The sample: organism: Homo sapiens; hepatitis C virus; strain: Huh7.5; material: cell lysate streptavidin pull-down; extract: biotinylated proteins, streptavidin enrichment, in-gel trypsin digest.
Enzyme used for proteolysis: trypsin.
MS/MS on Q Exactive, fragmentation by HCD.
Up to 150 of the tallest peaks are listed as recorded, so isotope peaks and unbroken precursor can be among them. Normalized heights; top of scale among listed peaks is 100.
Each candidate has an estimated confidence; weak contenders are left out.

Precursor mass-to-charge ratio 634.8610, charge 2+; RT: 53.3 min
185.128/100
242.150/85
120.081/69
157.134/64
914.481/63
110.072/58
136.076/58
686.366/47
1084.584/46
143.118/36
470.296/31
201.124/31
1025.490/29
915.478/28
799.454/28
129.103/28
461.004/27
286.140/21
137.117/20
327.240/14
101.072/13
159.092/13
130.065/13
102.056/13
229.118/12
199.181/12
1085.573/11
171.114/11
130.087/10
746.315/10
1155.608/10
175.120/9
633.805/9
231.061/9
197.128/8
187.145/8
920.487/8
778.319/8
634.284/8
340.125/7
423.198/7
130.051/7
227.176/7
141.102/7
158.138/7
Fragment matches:
* 143.118 = internal GL-CO
* 157.134 = a2
* 158.138 = a2 13C
* 171.114 = internal GL
* 185.128 = b2
* 201.124 = internal LD-CO
* 229.118 = internal LD
* 242.150 = b3
* 286.140 = internal GLD
* 470.296 = y4
* 686.366 = y6
* 799.454 = y7
* 914.481 = y8
* 915.478 = y8 13C
* 1084.584 = b11
Likeliest peptide: LAGLDITDATLR(+10.01)
How sure: 0.99
Chemical formula: C48[13C]6H95N11[15N]4O19; Error: +5.0 ppm; Bond coverage: 7 of 11; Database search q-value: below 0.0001; Source protein: Lysine-specific demethylase 2A (KDM2A, Q9Y2K7); Observed mass: 1267.707 Da